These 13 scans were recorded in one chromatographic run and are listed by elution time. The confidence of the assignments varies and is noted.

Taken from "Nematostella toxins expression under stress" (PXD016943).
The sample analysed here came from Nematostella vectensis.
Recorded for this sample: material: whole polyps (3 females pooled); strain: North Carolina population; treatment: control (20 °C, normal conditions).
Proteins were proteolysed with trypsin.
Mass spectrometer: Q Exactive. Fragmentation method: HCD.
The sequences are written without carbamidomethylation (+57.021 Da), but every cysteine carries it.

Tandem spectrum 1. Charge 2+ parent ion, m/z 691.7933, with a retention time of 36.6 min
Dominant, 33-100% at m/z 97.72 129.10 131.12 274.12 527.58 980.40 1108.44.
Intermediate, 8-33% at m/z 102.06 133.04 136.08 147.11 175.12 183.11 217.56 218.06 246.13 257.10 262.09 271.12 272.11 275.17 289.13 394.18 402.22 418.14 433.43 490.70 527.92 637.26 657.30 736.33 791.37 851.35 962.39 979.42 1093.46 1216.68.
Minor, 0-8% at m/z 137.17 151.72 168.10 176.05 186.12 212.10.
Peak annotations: 102.06 is immonium E; 129.10 is y1-18; 133.04 is immonium C(cam); 147.11 is y1; 246.13 is a2; 274.12 is b2; 394.18 is y3; 418.14 is internal CEQ; 637.26 is y5; 736.33 is y6; 851.35 is y7; 962.39 is y8-17; 979.42 is y8; 1108.44 is y9
Proposed sequence: ICEQDVNECSK picked at isotope +1 [0.99]
Formula: C53H88N16O23S2 | Calculated monoisotopic mass: 1380.5650 Da | Backbone bonds with an ion: 7 of 10 | Observed mass: 1381.572 Da (M+1 peak)

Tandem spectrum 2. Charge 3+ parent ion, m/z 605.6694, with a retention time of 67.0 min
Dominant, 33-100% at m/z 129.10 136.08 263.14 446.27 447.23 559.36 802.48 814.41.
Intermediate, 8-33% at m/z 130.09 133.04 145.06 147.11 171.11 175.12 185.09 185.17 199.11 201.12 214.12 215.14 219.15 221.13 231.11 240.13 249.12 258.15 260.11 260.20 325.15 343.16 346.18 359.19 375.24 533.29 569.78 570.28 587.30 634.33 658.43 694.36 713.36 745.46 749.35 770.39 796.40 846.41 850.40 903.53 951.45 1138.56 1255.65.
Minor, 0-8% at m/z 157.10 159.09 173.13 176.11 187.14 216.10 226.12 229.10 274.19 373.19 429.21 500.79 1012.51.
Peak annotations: 145.06 is internal GS; 171.11 is internal TP-28; 173.13 is internal TV-28; 175.12 is y1; 199.11 is internal TP; 201.12 is internal TV; 214.12 is b2; 274.19 is y2; 343.16 is internal PTGS; 375.24 is y3; 446.27 is y4; 447.23 is b8-18(2+); 500.79 is y10(2+); 559.36 is y5; 569.78 is b11-18(2+); 570.28 is b11-18(2+) isotope; 658.43 is y6; 713.36 is b6; 745.46 is y7; 796.40 is b7-18; 802.48 is y8; 814.41 is b7; 903.53 is y9; 1012.51 is b9; 1138.56 is b11-18
Proposed sequence: VNVREDTPTGSVIATVR picked at isotope +1 [0.99]
Formula: C76H132N24O27 | Calculated monoisotopic mass: 1812.9694 Da | Backbone bonds with an ion: 12 of 16 | Observed mass: 1813.986 Da (M+1 peak)

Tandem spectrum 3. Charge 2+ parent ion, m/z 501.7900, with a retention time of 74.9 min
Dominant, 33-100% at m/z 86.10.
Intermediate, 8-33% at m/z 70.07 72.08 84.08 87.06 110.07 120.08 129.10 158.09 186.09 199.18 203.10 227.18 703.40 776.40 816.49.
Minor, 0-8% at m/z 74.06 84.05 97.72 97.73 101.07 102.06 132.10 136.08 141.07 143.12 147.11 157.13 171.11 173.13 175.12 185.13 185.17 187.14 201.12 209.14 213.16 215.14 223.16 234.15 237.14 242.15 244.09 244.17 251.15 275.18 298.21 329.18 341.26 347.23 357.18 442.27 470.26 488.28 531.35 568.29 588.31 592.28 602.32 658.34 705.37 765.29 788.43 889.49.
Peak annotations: 84.08 is immonium K-17; 86.10 is immonium L/I; 129.10 is y1-18; 147.11 is y1; 199.18 is a2; 227.18 is b2; 298.21 is b3; 592.28 is y5; 776.40 is y7; 889.49 is y8
Proposed sequence: IIALDCGIK [0.65]
Observed mass: 1001.565 Da

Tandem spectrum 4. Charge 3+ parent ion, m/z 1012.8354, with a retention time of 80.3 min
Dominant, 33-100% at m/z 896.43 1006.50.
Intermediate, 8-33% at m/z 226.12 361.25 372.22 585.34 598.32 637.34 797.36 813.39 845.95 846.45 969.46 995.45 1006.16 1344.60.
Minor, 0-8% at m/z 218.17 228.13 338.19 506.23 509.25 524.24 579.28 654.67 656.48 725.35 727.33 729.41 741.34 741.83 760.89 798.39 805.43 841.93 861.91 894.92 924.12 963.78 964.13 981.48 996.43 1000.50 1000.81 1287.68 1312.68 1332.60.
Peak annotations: 228.13 is b2; 338.19 is internal SHL; 361.25 is y3; 585.34 is y5; 741.34 is b12(2+); 845.95 is y14(2+); 846.45 is y14(2+) isotope; 861.91 is b14(2+); 1006.16 is precursor-18(3+); 1006.50 is precursor-17(3+); 1312.68 is y11; 1344.60 is b11
Proposed sequence: QVEDERTELEDHLQEEQNKVSHLTK picked at isotope +2 [0.75]; QVEDERTELEDHLQEEQN(+0.98)KVSHLTK picked at isotope +1 [0.05]
Deamidation and a 13C precursor both add about 1 Da.
Observed mass: 3035.484 Da (M+2 peak)

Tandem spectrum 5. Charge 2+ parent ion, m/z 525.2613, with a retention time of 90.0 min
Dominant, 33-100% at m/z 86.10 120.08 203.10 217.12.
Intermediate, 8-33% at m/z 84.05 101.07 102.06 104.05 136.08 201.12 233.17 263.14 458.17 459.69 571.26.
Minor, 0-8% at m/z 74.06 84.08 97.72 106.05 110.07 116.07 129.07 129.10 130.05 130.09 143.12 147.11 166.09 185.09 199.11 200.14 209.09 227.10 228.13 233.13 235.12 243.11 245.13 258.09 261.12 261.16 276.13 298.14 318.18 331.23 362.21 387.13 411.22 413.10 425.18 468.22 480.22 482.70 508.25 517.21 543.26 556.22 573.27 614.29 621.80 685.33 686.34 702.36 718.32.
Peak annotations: 74.06 is immonium T; 86.10 is immonium L/I; 101.07 is internal GA-28; 102.06 is y1-18; 104.05 is immonium M; 120.08 is immonium F; 129.07 is internal GA; 199.11 is y2-18; 217.12 is y2; 233.17 is a2; 243.11 is internal AGN; 261.16 is b2; 318.18 is b3; 614.29 is b7-17; 685.33 is b8-17; 702.36 is b8
Proposed sequence: FLGAAGNAMPT [0.50]
Observed mass: 1048.508 Da

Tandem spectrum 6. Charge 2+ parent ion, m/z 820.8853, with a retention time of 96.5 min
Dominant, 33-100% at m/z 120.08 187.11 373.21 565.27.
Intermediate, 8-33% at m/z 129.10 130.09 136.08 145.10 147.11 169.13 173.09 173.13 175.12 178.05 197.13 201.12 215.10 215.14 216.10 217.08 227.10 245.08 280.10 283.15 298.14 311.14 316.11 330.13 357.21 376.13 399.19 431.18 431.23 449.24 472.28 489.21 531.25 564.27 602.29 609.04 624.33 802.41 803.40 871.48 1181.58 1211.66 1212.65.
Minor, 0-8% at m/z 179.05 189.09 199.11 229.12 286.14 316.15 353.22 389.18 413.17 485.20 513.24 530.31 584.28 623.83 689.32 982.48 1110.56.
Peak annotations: 120.08 is immonium F; 129.10 is y1-18; 130.09 is y1-17; 136.08 is immonium Y; 147.11 is y1; 187.11 is a2; 215.10 is b2; 316.11 is internal DEA; 330.13 is b3; 373.21 is y3; 472.28 is y4; 982.48 is y8; 1110.56 is y9; 1181.58 is y10
Proposed sequence: DVDEAQEYFAVPEK picked at isotope +1 [0.99]
Formula: C73H106N16O27 | Calculated monoisotopic mass: 1638.7413 Da | Backbone bonds with an ion: 8 of 13 | Observed mass: 1639.756 Da (M+1 peak)

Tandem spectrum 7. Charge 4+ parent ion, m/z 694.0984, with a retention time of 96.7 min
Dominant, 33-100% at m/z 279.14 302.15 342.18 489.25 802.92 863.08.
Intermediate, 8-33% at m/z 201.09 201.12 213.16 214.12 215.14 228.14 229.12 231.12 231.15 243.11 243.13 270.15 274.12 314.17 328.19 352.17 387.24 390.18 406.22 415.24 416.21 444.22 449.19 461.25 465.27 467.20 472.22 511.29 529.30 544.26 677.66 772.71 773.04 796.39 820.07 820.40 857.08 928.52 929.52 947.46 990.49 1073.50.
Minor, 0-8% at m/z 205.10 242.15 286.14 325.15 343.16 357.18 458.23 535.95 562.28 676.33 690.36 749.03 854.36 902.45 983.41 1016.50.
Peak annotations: 314.17 is b3; 677.66 is y17(3+); 749.03 is y19(3+); 772.71 is y20(3+); 773.04 is y20(3+) isotope; 796.39 is y21(3+); 802.92 is y13(2+); 820.07 is y22(3+); 820.40 is y22(3+) isotope; 863.08 is y23(3+); 947.46 is y8; 1073.50 is y18(2+)
Proposed sequence: ALEAAAVDHSSDPEKFRDDLMNIAR picked at isotope +2 [0.85]
Formula: C117H187N35O41S | Calculated monoisotopic mass: 2770.3344 Da | Backbone bonds with an ion: 9 of 24 | Observed mass: 2772.364 Da (M+2 peak)

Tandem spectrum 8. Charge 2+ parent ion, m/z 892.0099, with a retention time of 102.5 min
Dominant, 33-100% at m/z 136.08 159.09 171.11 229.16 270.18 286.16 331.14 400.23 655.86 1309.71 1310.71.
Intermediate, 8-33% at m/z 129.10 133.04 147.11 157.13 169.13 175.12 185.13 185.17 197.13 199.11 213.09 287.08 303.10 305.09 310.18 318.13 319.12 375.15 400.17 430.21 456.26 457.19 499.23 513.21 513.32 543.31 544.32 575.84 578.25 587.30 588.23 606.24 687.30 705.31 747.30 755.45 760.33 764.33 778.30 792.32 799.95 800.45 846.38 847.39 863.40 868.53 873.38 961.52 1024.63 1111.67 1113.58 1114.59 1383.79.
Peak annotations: 157.13 is a2; 175.12 is y1; 185.13 is b2; 270.18 is internal GVL; 286.16 is y3-17; 375.15 is internal TGTD; 400.23 is y4; 513.32 is y5; 755.45 is y7; 799.95 is y16(2+); 800.45 is y16(2+) isotope; 868.53 is y8; 1024.63 is y10; 1111.67 is y11; 1383.79 is b14
Proposed sequence: ALTGTDLSGVLNKIPGAR [0.85]
Formula: C77H135N23O25 | Calculated monoisotopic mass: 1781.9999 Da | Backbone bonds with an ion: 8 of 17 | Observed mass: 1782.005 Da

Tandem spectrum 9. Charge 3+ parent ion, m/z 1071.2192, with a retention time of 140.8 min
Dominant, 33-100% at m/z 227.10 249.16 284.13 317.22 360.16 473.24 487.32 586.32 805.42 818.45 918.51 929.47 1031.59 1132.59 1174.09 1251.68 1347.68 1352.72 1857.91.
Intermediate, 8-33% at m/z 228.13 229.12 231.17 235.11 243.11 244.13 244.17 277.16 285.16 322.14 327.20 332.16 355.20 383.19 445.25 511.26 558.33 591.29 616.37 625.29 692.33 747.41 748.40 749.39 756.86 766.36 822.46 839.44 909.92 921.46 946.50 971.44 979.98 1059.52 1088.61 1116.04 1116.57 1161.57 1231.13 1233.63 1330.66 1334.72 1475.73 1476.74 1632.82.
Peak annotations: 227.10 is internal PE; 228.13 is internal VQ; 243.11 is internal QN; 244.17 is y5(2+); 284.13 is internal PEG; 285.16 is internal GVQ; 317.22 is y3; 322.14 is internal GYT; 383.19 is internal PEGV; 487.32 is y5; 616.37 is y6; 747.41 is y7; 748.40 is b7; 805.42 is b8; 818.45 is y8; 918.51 is b9; 929.47 is y17(2+); 946.50 is y9; 979.98 is y18(2+); 1031.59 is b10; 1088.61 is b11; 1132.59 is y10; 1233.63 is y11; 1251.68 is b12; 1330.66 is y12-17; 1334.72 is b13-18; 1347.68 is y12; 1352.72 is b13; 1475.73 is y13; 1476.74 is y13 isotope; 1857.91 is y17
Proposed sequence: LPHSIAEGIIGYTPEGVQNTWQAMEGLVAK picked at isotope +2 [0.95]
Formula: C144H225N37O44S | Calculated monoisotopic mass: 3208.6227 Da | Backbone bonds with an ion: 17 of 29 | Observed mass: 3210.636 Da (M+2 peak)

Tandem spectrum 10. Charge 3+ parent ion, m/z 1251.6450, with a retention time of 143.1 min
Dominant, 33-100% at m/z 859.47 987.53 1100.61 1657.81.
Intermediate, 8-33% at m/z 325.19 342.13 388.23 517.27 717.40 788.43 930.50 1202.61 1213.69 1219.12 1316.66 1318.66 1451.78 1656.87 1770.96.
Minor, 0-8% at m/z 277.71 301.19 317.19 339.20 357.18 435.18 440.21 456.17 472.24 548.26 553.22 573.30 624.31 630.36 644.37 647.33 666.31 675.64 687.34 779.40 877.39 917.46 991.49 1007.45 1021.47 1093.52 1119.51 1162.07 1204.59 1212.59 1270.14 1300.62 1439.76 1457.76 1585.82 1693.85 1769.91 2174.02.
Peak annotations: 317.19 is y3; 325.19 is internal PNI; 342.13 is internal PED; 357.18 is internal NEL; 388.23 is y4; 440.21 is internal VNPE; 456.17 is internal NPED; 517.27 is y5; 553.22 is internal PEDPN; 630.36 is y6; 644.37 is b6; 666.31 is internal PEDPNI; 717.40 is y7; 788.43 is y8; 859.47 is y9; 917.46 is b9; 930.50 is y10; 987.53 is y11; 991.49 is b18(2+); 1100.61 is y12; 1202.61 is b11; 1213.69 is y13; 1316.66 is b12; 1439.76 is y15-17; 1585.82 is y16; 1656.87 is y17; 1769.91 is y18
Proposed sequence: TAETLKGSEWVNPEDPNIIAENELLGAAASIEAAAR picked at isotope +2 [0.98]
Formula: C162H260N44O58 | Calculated monoisotopic mass: 3749.8748 Da | Backbone bonds with an ion: 18 of 35 | Observed mass: 3751.913 Da (M+2 peak)

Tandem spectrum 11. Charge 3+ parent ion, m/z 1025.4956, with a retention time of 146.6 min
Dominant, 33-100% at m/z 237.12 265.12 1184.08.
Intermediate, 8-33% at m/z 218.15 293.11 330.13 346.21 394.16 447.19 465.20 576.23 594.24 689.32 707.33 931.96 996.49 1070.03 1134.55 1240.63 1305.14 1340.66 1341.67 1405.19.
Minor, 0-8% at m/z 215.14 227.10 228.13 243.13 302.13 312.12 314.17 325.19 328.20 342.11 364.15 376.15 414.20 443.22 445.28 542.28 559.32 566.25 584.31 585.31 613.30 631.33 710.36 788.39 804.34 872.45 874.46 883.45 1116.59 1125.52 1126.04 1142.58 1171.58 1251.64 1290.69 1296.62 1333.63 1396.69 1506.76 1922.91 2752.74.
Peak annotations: 215.14 is internal EI-28; 218.15 is y2; 228.13 is internal LN; 237.12 is a2; 243.13 is internal EI; 265.12 is b2; 293.11 is internal YE; 312.12 is internal EAE-18; 314.17 is internal AEI; 328.20 is y3-18; 330.13 is internal EAE; 346.21 is y3; 364.15 is internal YEA; 376.15 is b3-18; 394.16 is b3; 443.22 is internal EAEI; 445.28 is y4; 447.19 is b4-18; 465.20 is b4; 559.32 is y5; 566.25 is a5; 576.23 is b5-18; 594.24 is b5; 689.32 is b6-18; 707.33 is b6; 788.39 is b7-18; 874.46 is y15(2+); 931.96 is y16(2+); 996.49 is y17(2+); 1070.03 is y18(2+); 1126.04 is y19-17(2+); 1134.55 is y19(2+); 1184.08 is y20(2+); 1240.63 is y21(2+); 1290.69 is y11; 1305.14 is y22(2+); 1340.66 is y23(2+); 1396.69 is y24-17(2+); 1405.19 is y24(2+); 1506.76 is y13
Proposed sequence: TYEAEIVEFEDQLSEGEREFLNVQAK picked at isotope +1 [0.99]
Formula: C135H205N33O49 | Calculated monoisotopic mass: 3072.4564 Da | Backbone bonds with an ion: 16 of 25 | Observed mass: 3073.465 Da (M+1 peak)

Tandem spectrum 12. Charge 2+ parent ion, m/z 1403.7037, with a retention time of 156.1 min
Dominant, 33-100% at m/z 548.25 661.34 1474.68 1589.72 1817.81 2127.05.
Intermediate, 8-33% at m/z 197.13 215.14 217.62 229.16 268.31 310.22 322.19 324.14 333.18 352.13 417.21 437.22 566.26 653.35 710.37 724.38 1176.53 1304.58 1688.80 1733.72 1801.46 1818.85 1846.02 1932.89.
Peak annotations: 197.13 is b2-18; 215.14 is b2; 310.22 is internal LPV; 322.19 is y2; 352.13 is internal MGY; 548.25 is b5-18; 566.26 is b5; 653.35 is internal PVLEVD; 661.34 is b6-18; 724.38 is y6; 1176.53 is y9; 1304.58 is y10; 1474.68 is y12; 1589.72 is y13; 1688.80 is y14; 1817.81 is y15; 2127.05 is y18
Proposed sequence: TIMGYLPVLEVDGIQYCESMAIFR picked at isotope +1 [0.90]
Formula: C126H197N29O37S3 | Calculated monoisotopic mass: 2804.3587 Da | Backbone bonds with an ion: 11 of 23 | Observed mass: 2805.393 Da (M+1 peak)

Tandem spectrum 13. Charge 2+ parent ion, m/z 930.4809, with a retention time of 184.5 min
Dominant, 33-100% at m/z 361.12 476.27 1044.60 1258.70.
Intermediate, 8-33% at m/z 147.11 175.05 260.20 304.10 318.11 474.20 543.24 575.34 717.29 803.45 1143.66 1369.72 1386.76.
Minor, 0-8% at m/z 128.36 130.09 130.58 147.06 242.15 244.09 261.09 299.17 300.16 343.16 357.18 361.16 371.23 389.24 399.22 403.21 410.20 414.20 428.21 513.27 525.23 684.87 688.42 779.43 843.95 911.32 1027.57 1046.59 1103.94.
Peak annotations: 130.09 is y1-17; 147.06 is a1; 147.11 is y1; 175.05 is b1; 242.15 is internal LQ; 244.09 is internal QD; 260.20 is y2; 299.17 is internal GLQ; 300.16 is internal EGL; 304.10 is b2; 343.16 is internal QDV; 357.18 is internal LQD; 361.12 is b3; 371.23 is y3-18; 389.24 is y3; 414.20 is internal GLQD; 428.21 is internal EGLQ; 474.20 is b4; 476.27 is y4; 575.34 is y5; 684.87 is y12-18(2+); 688.42 is y6; 717.29 is b6; 803.45 is y7; 1027.57 is y9-17; 1044.60 is y9; 1143.66 is y10; 1258.70 is y11; 1369.72 is y12-17; 1386.76 is y12
Proposed sequence: (+43.01)-MEGLQDVIQDIVSEIK [0.90]
Formula: C79H134N20O29S | Calculated monoisotopic mass: 1858.9346 Da | Backbone bonds with an ion: 14 of 15 | Observed mass: 1858.947 Da